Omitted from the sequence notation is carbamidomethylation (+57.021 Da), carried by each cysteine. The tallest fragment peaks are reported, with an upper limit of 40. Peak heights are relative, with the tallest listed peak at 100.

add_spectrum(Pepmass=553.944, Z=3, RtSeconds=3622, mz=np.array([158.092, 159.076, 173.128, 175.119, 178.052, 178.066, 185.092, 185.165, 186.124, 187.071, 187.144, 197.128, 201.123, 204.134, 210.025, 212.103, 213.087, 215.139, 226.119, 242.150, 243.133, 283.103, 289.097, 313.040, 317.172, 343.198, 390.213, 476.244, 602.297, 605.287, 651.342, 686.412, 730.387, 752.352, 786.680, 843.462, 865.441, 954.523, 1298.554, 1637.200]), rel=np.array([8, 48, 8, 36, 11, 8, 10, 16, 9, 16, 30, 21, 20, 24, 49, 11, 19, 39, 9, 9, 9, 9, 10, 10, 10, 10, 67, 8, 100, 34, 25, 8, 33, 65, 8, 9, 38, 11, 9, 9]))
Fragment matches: 204.134 = y2 +GK, 390.213 = y3 +W, 602.297 = y5 +PD, 730.387 = y6 +K, 187.071 = b2 +DA, 186.124 = y2-H2O, 159.076 = a2, 343.198 = int. QTI
Possible peptides:
1. DACQTIQIKPDWGK (very likely)
Mods: only the fixed ones | Share of listed intensity explained: 35% | Cleavages seen: 5 of 13 | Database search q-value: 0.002 | Precursor neutral mass: 1658.810 Da | Order not fixed by the main ion series: D1-A2, C3-I8, P10-D11, G13-K14

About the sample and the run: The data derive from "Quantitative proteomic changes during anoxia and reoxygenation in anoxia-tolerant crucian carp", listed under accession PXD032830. Recorded for this sample: organism: Carassius carassius. The protein sample was treated with trypsin for digestion. Instrument of acquisition: Q Exactive.